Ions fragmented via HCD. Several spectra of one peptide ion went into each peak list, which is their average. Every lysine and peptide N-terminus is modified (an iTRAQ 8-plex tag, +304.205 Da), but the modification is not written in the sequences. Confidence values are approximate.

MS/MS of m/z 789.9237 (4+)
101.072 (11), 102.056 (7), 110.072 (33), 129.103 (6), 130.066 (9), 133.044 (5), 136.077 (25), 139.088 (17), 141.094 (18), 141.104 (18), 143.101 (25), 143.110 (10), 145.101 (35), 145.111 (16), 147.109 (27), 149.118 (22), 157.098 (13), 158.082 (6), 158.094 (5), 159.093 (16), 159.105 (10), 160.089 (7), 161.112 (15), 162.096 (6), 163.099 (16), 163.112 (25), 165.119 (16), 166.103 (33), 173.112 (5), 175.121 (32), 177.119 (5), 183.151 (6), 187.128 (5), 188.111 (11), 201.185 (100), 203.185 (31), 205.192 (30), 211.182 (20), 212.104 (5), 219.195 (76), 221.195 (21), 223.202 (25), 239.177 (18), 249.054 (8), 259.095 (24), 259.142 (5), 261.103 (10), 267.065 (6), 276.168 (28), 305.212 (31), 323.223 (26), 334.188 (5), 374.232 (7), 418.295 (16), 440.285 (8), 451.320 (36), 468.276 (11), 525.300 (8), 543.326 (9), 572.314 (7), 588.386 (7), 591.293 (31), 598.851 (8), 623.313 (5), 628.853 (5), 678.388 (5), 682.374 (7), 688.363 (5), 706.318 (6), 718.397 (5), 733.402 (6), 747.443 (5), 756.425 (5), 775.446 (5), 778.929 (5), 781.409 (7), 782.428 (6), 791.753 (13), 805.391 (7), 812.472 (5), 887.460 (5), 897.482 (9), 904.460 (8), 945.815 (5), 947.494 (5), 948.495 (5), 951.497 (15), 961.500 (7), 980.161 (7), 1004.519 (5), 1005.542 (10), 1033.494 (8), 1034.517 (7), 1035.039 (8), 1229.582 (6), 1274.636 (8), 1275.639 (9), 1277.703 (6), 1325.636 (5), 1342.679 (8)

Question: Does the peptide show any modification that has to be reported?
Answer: No, none to report.

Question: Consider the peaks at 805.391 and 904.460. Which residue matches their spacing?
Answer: Spacing 99.069 -> valine (V), residue mass 99.068.

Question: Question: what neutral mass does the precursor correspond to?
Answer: First m/z − 1.00728, then × 4: 3155.666 Da.

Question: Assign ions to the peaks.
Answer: imm Q 101.072; imm E 102.056; imm Y 136.077; y1-NH3 158.094; imm W 159.093; y1 175.121; y2-NH3 259.142; y2 276.168; intact tag 305.212; a1 440.285; b1 468.276; b2 525.300; y4 591.293; b6++ 682.374; b3 688.363; y5 706.318; y9++ 733.402; y6 805.391; y12++ 897.482; y7 904.460; y8 1033.494

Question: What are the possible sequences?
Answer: YGYQKDQAEKEVVDWETR
Confidence: 0.99

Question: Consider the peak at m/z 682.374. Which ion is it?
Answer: The signal at m/z 682.374 corresponds to b6++, namely the first 6 residues (YGYQKD), charge 2+.

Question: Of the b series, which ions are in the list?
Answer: b1, b2, b3 and b6.

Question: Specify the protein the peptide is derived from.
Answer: UPF0337 protein YjbJ (yjbJ, P68206), residues 47 to 64.